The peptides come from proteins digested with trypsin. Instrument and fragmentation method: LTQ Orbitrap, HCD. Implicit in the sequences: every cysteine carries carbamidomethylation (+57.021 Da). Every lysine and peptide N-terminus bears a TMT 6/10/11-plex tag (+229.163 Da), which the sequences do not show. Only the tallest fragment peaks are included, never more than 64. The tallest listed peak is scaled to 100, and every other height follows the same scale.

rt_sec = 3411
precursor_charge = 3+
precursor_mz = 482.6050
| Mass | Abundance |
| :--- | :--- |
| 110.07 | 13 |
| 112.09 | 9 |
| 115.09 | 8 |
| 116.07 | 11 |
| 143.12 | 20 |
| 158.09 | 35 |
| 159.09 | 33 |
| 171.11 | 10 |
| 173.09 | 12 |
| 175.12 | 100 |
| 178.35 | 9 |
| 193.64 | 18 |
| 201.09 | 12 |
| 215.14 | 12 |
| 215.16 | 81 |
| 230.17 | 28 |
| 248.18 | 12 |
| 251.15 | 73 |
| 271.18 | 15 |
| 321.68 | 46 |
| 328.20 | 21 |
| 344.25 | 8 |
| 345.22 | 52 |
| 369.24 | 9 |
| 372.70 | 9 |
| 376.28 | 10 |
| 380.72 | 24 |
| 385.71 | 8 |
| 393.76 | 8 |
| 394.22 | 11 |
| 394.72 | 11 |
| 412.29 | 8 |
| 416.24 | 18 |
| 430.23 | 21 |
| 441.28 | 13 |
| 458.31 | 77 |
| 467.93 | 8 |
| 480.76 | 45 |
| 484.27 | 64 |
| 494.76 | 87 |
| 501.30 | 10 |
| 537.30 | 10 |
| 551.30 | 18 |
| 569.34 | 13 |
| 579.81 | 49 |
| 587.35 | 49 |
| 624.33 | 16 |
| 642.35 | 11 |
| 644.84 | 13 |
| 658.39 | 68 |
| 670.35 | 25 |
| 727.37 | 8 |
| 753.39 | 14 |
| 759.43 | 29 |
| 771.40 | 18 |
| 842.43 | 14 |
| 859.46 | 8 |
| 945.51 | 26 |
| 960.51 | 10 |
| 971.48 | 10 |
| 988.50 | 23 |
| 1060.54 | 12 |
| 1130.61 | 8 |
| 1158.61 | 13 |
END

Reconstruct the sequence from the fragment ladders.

For precursor m/z 482.6050 and charge 3+: neutral mass 1444.793 Da.

The y ions, taken from the C-terminus, build up from water plus a proton (19.018):
y1 175.12: +156.10 = R
y3 345.22: +170.10 = a gap that fits A + V, or G + L/I (order open)
y4 458.31: +113.09 = L/I
y5 587.35: +129.04 = E
y6 658.39: +71.04 = A
y7 759.43: +101.04 = T
y8 945.51: +186.08 = W
y9 1060.54: +115.03 = D
Spacing between the final y ion and MH+: 385.26 = R with the terminal +229.16

Start at 1.007 (a proton) and follow the b series from the N-terminus:
b2 501.30: +500.29 = a gap that fits D + R, after taking off the terminal +229.16 (order open)
b? 859.46: +358.16 = residues not identified by this step
b? 988.50: +129.04 = E
b? 1158.61: +170.11 = a gap that fits A + V, or G + L/I (order open)
MH+ minus water minus the last b ion: 269.18 = a gap that fits L/I + R (order open)

Joining the ladders at b 1158.61 and y 345.22: 57.02 = G
Joining the ladders at b 1158.61 and y 175.12: 113.08 = L/I

The matched peptide reads RDWTAELGIR and has a calculated mass of 1444.799 Da. Caveat: nothing in these steps tells L from I.

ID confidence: 99%
Fragment assignments: 175.12: y1 +R, 345.22: y3 +GI, 458.31: y4 +L, 587.35: y5 +E, 658.39: y6 +A, 759.43: y7 +T, 945.51: y8 +W, 1060.54: y9 +D, 193.64: b1 2+ +R, 501.30: b2 +D, 251.15: b2 2+, 394.72: b4 2+ +WT, 859.46: b5 +A, 430.23: b5 2+, 988.50: b6 +E, 494.76: b6 2+, 551.30: b7 2+ +L, 1158.61: b8 +G, 579.81: b8 2+, 158.09: y1-NH3, 271.18: y2-NH3, 328.20: y3-NH3, 441.28: y4-NH3, 569.34: y5-H2O, 484.27: b2-NH3, 670.35: b3-NH3, 771.40: b4-NH3, 385.71: b4-H2O 2+, 842.43: b5-NH3, 971.48: b6-NH3, 960.51: a6, 1130.61: a8, 143.12: internal-LG-CO, 171.11: internal-LG, 173.09: internal-TA, 201.09: internal-AE, 112.09: immonium R-NH3, 159.09: immonium W, 230.17: cleaved tag